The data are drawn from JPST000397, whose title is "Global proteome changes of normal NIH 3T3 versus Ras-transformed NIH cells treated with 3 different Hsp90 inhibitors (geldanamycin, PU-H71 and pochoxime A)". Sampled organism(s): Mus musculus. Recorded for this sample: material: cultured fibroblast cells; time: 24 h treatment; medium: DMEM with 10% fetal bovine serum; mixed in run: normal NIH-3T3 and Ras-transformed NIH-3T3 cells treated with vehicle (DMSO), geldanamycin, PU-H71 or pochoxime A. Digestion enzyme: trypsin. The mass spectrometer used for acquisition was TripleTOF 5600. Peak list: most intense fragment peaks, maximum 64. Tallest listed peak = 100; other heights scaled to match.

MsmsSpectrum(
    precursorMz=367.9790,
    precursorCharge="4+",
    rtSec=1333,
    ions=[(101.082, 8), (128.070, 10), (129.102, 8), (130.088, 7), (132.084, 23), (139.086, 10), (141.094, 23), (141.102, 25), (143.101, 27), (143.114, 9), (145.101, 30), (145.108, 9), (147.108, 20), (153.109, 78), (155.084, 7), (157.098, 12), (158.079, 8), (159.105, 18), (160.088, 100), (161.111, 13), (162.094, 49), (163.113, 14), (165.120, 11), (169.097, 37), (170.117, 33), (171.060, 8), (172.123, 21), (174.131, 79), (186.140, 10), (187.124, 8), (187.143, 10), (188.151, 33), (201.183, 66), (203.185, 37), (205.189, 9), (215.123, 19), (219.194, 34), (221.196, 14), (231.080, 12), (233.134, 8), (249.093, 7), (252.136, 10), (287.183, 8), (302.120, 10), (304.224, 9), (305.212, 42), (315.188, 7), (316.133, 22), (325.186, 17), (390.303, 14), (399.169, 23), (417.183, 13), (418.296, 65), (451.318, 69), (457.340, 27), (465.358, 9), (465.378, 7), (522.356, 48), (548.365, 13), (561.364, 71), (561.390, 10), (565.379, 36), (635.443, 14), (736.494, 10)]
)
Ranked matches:
1) (+304.21)-IPAM(+15.99)TIAK(+304.21) (prob. 90%)
Formula: C52[13C]14H117N15[15N]2O17S | Precursor mass error: -5.1 ppm | Share of listed intensity explained: 17% | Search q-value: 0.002 | Stretches of unproven order: P2-M4
Peak annotations: 305.212 -> whole tag | 390.303 -> a1 | 418.296 -> b1 | 451.318 -> y1 | 522.356 -> y2 | 635.443 -> y3 | 736.494 -> y4